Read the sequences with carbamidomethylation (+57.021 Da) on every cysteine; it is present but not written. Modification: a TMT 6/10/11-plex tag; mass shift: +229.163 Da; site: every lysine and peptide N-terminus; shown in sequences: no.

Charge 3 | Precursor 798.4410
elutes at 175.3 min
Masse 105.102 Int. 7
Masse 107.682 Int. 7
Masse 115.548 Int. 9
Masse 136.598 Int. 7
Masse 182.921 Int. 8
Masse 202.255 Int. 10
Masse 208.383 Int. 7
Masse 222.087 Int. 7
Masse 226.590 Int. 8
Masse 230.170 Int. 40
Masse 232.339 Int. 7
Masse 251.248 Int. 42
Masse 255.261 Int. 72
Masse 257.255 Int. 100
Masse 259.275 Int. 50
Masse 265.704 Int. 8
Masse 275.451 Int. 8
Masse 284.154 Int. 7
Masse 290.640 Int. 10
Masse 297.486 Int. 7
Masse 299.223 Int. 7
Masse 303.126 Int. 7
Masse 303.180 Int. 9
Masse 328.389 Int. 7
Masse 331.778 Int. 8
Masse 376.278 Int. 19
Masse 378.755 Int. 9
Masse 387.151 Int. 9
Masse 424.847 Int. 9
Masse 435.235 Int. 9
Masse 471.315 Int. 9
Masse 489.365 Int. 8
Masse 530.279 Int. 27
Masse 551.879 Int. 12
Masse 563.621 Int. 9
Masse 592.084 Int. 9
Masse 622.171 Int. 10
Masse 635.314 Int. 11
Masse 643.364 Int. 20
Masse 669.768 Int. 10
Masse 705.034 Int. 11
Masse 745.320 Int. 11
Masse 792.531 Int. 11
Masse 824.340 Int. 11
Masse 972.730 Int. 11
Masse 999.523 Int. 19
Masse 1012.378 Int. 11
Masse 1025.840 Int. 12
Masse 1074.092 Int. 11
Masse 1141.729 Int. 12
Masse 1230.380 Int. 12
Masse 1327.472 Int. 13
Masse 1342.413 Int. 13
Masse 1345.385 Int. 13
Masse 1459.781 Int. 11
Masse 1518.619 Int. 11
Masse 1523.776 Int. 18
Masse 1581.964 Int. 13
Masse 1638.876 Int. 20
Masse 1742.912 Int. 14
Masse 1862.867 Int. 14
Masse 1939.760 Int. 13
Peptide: ADNIINEIASTDDRFIK
Estimated confidence: 0.90
Mods: only the fixed ones
Monoisotopic mass: 2392.3004 Da
Source protein: Uncharacterized protein (MGAL_10B079475, A0A8B6GZT6)
Protein positions: 307-323
Protein's organism: Mytilus galloprovincialis
Stretches of unproven order: A1-N3, I5-D13, R14-F15
Fragment matches:
230.17  whole tag
376.28  y1
489.37  y2
530.28  b3
643.36  b4
792.53  y4

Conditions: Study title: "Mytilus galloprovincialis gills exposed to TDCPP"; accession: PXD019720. Taxonomy: Mytilus galloprovincialis. The sample: run type: fraction series; material: gills; mixed conditions: control, solvent control (acetone) and TDCPP 10 µg/L at 7 and 28 days; extract: high pH reversed-phase peptide fraction; fraction: fraction 4. Proteolysis was carried out with trypsin. Which instrument? LTQ Orbitrap Elite.